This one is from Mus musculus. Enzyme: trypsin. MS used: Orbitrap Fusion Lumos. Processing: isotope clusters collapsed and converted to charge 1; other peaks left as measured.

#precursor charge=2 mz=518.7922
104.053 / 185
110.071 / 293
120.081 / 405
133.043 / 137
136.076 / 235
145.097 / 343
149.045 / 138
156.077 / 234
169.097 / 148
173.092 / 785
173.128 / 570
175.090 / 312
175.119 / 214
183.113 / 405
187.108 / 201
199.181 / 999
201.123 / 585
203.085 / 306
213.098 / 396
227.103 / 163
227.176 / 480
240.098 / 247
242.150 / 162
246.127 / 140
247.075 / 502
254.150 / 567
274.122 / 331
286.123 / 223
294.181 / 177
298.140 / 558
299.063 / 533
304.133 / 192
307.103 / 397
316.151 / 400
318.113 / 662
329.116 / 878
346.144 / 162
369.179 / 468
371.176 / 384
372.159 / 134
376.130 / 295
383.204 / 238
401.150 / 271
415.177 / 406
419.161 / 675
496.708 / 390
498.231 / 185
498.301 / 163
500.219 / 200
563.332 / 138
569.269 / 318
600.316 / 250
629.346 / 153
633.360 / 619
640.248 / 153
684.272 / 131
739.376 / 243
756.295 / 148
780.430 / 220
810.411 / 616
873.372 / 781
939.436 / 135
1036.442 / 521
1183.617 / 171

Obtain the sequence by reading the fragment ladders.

With a charge of 2+, the precursor at m/z 518.7922 amounts to 1035.570 Da as a neutral molecule.

y series | from C-terminus | start H2O + H+ (19.018):
y1 156.077: +137.059 = H
y2 213.098: +57.021 = G
y4 383.204: +170.106 = a gap that may be A + V, or G + L/I (this step gives no order)
y5 498.231: +115.027 = D
y6 569.269: +71.038 = A
y8 739.376: +170.107 = a gap that may be A + V, or G + L/I (this step gives no order)
y9 810.411: +71.035 = A
Between the last y ion and the whole peptide (MH+): 226.17 = a mass that would fit L/I + L/I

Together the steps give <gap 226.17>A<gap 170.107>AD<gap 170.106>GH, with each open stretch written as its mass.

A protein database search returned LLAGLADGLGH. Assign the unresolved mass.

LL accounts for the 226.17 gap (calc. 226.168).
GL accounts for the 170.107 gap (calc. 170.106).
GL accounts for the 170.106 gap (calc. 170.106).
Calculated mass 1035.571 Da; observed 1035.570 Da.

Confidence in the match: 99%
Matched peaks:
110.07,H immonium
156.08,y1
199.18,a2
213.10,y2
227.18,b2
383.20,y4
498.23,y5
569.27,y6
739.38,y8
810.41,y9